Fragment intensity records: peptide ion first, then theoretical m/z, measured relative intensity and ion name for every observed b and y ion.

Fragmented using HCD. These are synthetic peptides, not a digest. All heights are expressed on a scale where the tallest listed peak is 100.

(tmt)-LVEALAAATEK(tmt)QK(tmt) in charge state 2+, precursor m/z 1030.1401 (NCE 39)
343.2543 100 b1
376.2757 32 y1
442.3227 56 b2
504.3343 22 y2
571.3653 84 b3
581.8635 5 y6++
617.3820 5 y7++
642.4024 81 b4
652.9006 4 y8++
709.4426 4 y9++
744.9611 5 y10++
755.4865 51 b5
778.4766 7 b11++
809.4824 2 y11++
826.5236 44 b6
842.5059 5 b12++
859.0167 4 y12++
861.5922 26 y3
897.5607 25 b7
968.5978 12 b8
990.6348 11 y4
1069.6455 4 b9
1091.6825 16 y5
1162.7196 17 y6
1198.6881 2 b10
1233.7567 21 y7
1304.7938 20 y8
1417.8779 9 y9
1488.9150 9 y10
1555.9459 2 b11
1617.9576 6 y11
1717.0260 5 y12

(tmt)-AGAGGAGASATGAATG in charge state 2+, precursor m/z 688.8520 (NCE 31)
177.0870 37 y2
248.1241 19 y3
301.2073 4 b1
319.1612 4 y4
358.2288 4 b2
429.2659 11 b3
477.2303 11 y6
486.2874 11 b4
543.3088 15 b5
614.3459 52 b6
671.3674 56 b7
742.4045 100 b8
829.4365 63 b9
900.4736 74 b10
1001.5214 48 b11
1058.5428 41 b12
1129.5800 56 b13
1200.6171 15 b14

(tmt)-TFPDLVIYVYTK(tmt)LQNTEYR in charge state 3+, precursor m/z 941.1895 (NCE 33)
175.1190 50 y1
331.2179 67 b1
338.1823 67 y2
478.2863 67 b2
690.3660 100 b4
691.3855 33 y9++
772.9172 33 y10++
803.4501 67 b5
810.3741 17 y6
902.5185 83 b6
903.9830 33 y12++
923.4581 33 y7
950.0552 33 b12++
960.5250 17 y13++
1006.5973 33 b13++
1010.0593 17 y14++
1015.6025 50 b7
1066.6013 50 y15++
1172.6411 83 y17++
1242.6931 33 b17++
1246.1753 33 y18++
1280.7161 17 y8
1324.2249 17 b18++
1381.7637 17 y9
1544.8270 50 y10
1643.8954 17 y11
1806.9587 17 y12

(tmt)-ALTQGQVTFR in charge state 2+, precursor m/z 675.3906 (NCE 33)
175.1190 92 y1
301.2073 100 b1
322.1874 16 y2
414.2914 66 b2
423.2350 13 y3
515.3391 37 b3
522.3035 10 y4
643.3976 45 b4
650.3621 5 y5
700.4191 26 b5
707.3835 28 y6
828.4777 79 b6
835.4421 27 y7
927.5461 37 b7
936.4897 55 y8
1028.5938 23 b8
1049.5739 47 y9
1175.6622 12 b9

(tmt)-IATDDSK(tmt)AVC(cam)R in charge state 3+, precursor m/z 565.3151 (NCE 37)
175.1190 40 y1
335.1496 5 y2
343.2543 24 b1
414.2914 13 b2
431.7602 2 y5++
434.2180 4 y3
475.2762 100 y6++
505.2551 7 y4
515.3391 5 b3
532.7896 69 y7++
590.3031 6 y8++
595.3451 30 b7++
630.3660 37 b4
630.8636 44 b8++
640.8270 10 y9++
676.3455 41 y10++
680.3978 27 b9++
745.3929 40 b5
760.4131 28 b10++
832.4250 3 b6
949.5450 2 y6
1064.5720 2 y7
1179.5990 2 y8
1280.6466 2 y9
1351.6837 4 y10

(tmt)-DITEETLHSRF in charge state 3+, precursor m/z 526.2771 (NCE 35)
166.0863 1 y1
273.6428 49 y4++
322.1874 5 y2
330.1848 12 y5++
345.1971 16 b1
380.7086 8 y6++
409.2194 49 y3
445.2299 5 y7++
458.2812 34 b2
509.7513 1 y8++
546.2783 100 y4
559.3289 39 b3
584.8060 2 b8++
659.3624 33 y5
688.3715 58 b4
760.4100 24 y6
817.4141 45 b5
889.4526 11 y7
918.4617 26 b6
1018.4952 4 y8
1031.5458 5 b7
1119.5430 2 y9

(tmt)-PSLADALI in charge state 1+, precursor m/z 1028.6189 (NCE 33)
414.2550 22 b2
527.3391 30 b3
598.3762 24 b4
713.4031 100 b5
784.4402 54 b6
897.5243 44 b7

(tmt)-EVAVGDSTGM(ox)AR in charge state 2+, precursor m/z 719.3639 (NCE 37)
175.1190 44 y1
246.1561 22 y2
359.2128 100 b1
450.2129 1 y4
458.2812 58 b2
529.3184 77 b3
551.2606 1 y5
628.3867 51 b4
638.2927 25 y6
685.4082 14 b5
753.3196 2 y7
800.4351 85 b6
810.3411 9 y8
887.4672 13 b7
909.4095 4 y9
980.4466 8 y10
988.5148 9 b8
1045.5364 16 b9
1079.5150 7 y11
1192.5718 2 b10
1263.6089 1 b11

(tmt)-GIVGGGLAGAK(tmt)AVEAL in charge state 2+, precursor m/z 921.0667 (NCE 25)
287.1917 7 b1
400.2757 23 b2
499.3441 24 b3
556.3656 6 b4
613.3871 5 b5
670.4268 26 b11++
705.9453 30 b12++
755.4795 64 b13++
783.4926 11 b7
820.0008 100 b14++
854.5297 13 b8
855.5193 84 b15++
859.5450 6 y6
911.5512 5 b9
982.5883 4 b10
987.6036 12 y8
1058.6407 8 y9
1228.7462 3 y11
1342.7892 16 y13
1441.8575 7 y14

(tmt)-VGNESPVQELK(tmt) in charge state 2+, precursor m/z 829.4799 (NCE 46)
329.2386 87 b1
376.2757 95 y1
386.2601 71 b2
489.3598 52 y2
500.3030 97 b3
618.4024 24 y3
629.3456 100 b4
716.3776 72 b5
746.4610 14 y4
813.4304 12 b6
845.5294 4 y5
912.4988 13 b7
942.5822 10 y6
1029.6141 3 y7
1040.5574 10 b8
1169.6000 4 b9

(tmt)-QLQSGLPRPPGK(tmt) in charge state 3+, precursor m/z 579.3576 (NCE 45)
265.6786 22 y3++
314.2050 23 y4++
358.2288 82 b1
376.2757 22 y1
433.2972 29 y2
440.7820 5 y6++
471.3128 39 b2
525.8347 3 y8++
530.3500 89 y3
555.3351 6 b8++
569.3507 4 y9++
599.3714 31 b3
627.4027 100 y4
633.3800 5 y10++
686.4034 22 b4
689.9221 14 y11++
743.4249 66 b5
783.5038 2 y5
856.5090 23 b6
880.5566 11 y6
953.5618 6 b7
993.6407 1 y7
1050.6621 5 y8
1137.6942 10 y9
1206.7156 3 b9
1265.7527 6 y10
1378.8368 6 y11

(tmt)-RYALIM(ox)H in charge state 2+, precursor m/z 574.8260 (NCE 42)
156.0768 100 y1
303.1122 5 y2
367.2315 23 b4++
386.2713 10 b1
423.7736 18 b5++
497.2913 2 b6++
549.3347 3 b2
620.3718 13 b3
733.4558 34 b4
846.5399 19 b5

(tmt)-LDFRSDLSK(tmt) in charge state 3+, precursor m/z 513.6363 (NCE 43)
343.2543 20 b1
376.2757 23 y1
381.2290 9 b4++
424.7450 2 b5++
458.2812 100 b2
463.3078 44 y2
467.7796 3 y6++
482.2585 27 b6++
538.8005 1 b7++
541.3138 57 y7++
576.3918 25 y3
582.3165 2 b8++
598.8273 2 y8++
605.3496 8 b3
778.4508 11 y5